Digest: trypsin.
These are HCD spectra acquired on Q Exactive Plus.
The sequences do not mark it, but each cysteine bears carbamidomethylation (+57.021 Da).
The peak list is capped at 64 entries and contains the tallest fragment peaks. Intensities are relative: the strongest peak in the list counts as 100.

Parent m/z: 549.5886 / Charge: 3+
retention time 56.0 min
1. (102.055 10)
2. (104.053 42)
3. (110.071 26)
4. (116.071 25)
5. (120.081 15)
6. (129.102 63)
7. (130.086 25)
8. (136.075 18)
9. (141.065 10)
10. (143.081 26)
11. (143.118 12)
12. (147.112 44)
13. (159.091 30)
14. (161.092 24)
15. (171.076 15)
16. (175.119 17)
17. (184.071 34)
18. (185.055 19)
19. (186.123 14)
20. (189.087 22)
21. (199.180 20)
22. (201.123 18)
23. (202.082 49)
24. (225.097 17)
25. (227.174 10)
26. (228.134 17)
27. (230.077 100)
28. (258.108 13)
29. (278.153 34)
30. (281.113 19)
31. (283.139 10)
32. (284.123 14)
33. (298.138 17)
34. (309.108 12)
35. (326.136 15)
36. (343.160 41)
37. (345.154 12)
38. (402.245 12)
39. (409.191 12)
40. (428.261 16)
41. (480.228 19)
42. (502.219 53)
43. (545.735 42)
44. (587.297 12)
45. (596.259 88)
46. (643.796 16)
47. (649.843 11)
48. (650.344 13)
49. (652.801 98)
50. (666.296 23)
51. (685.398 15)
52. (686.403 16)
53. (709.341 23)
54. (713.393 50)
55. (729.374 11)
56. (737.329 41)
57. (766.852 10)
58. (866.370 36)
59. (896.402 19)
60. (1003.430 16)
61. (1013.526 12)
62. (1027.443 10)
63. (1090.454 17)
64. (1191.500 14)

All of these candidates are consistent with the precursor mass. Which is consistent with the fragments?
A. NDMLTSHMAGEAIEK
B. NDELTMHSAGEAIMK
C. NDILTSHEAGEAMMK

C, namely NDILTSHEAGEAMMK. The matched b and y ions number 4 for A, 5 for B and 18 for C.

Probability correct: 99%
Ion assignments: 102.055 imm E; 104.053 imm M; 110.071 imm H; 129.102 y1-H2O; 130.086 y1-NH3; 147.112 y1; 161.092 int TS-CO; 171.076 int TS-H2O; 189.087 int TS; 199.180 int IL-CO; 202.082 a2; 225.097 int SH; 227.174 int IL; 230.077 b2; 258.108 int EAG; 278.153 y2; 326.136 b3-NH3; 343.160 b3; 409.191 y3; 480.228 y4; 502.219 y9²⁺; 545.735 y10²⁺; 596.259 y11²⁺; 643.796 y12-H2O²⁺; 652.801 y12²⁺; 666.296 y6; 709.341 y13²⁺; 737.329 y7; 766.852 y14²⁺; 866.370 y8; 1003.430 y9; 1090.454 y10; 1191.500 y11